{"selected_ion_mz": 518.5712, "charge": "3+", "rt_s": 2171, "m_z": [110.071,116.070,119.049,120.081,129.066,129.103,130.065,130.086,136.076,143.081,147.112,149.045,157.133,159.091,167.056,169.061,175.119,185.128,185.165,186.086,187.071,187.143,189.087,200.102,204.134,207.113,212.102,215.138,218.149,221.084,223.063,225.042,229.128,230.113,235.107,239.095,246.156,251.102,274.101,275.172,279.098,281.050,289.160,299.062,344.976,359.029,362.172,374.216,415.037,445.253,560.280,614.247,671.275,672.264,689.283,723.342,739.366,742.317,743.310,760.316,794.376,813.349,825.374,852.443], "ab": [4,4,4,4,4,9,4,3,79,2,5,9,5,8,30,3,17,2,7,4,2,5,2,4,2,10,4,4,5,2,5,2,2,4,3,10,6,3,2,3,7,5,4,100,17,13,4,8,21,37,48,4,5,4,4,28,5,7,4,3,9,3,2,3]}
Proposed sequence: QTWTDGAAYDAQAR
Certainty: firm
Elemental formula: C66H96N20O24
Precursor mass error: +0.7 ppm
Bonds covered: 9 of 13
Species: Paracoccus denitrificans
Explained peaks: 129.066 GA internal, 136.076 imm Y, 143.081 AA internal, 159.091 imm W, 175.119 y1, 187.071 DA internal, 200.102 AQ internal, 207.113 AY-CO internal, 212.102 b2-H2O, 229.128 y2-NH3, 230.113 b2, 235.107 AY internal, 246.156 y2, 251.102 YD-CO internal, 274.101 TDG internal, 279.098 YD internal, 362.172 y6^2+, 374.216 y3, 445.253 y4, 560.280 y5, 614.247 b5-H2O, 671.275 b6-H2O, 672.264 b6-NH3, 689.283 b6, 723.342 y6, 742.317 b7-H2O, 743.310 b7-NH3, 760.316 b7, 794.376 y7, 813.349 b8-H2O

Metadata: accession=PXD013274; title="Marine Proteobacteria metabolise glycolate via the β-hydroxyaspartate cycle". Taxonomy: Paracoccus denitrificans PD1222. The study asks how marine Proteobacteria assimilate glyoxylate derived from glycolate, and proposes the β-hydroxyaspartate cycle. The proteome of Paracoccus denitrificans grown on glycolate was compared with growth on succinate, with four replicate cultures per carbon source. Enzyme used for proteolysis: trypsin. Spectrometer: Q Exactive.